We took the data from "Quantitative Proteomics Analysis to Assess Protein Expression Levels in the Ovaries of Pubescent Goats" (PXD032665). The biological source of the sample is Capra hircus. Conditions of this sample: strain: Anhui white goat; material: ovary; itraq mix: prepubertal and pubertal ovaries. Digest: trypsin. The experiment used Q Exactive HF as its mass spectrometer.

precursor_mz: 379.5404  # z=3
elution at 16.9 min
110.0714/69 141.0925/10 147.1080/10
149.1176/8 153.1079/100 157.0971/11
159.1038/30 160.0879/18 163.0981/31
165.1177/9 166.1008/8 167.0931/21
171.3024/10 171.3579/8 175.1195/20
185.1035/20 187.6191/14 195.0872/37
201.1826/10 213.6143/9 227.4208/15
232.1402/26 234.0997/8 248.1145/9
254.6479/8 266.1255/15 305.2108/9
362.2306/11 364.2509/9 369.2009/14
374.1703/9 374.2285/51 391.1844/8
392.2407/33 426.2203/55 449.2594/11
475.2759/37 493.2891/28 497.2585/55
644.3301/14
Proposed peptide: [iTRAQ8plex]-STFAGHGR
Estimated confidence: 0.99
Elemental formula: C42[13C]7H77N16[15N]O14 | Theoretical neutral mass: 1135.6041 Da | Error: -4.2 ppm | Share of listed intensity explained: 54% | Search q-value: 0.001 | Precursor neutral mass: 1135.599 Da
Fragment annotation: 175.1195 [y1], 232.1402 [y2], 369.2009 [y3], 185.1035 [y3++], 426.2203 [y4], 213.6143 [y4++], 497.2585 [y5], 644.3301 [y6], 392.2407 [b1], 493.2891 [b2], 475.2759 [b2-H2O], 364.2509 [a1], 167.0931 [int GH-CO], 195.0872 [int GH], 266.1255 [int AGH], 110.0714 [immonium H], 305.2108 [tag ion]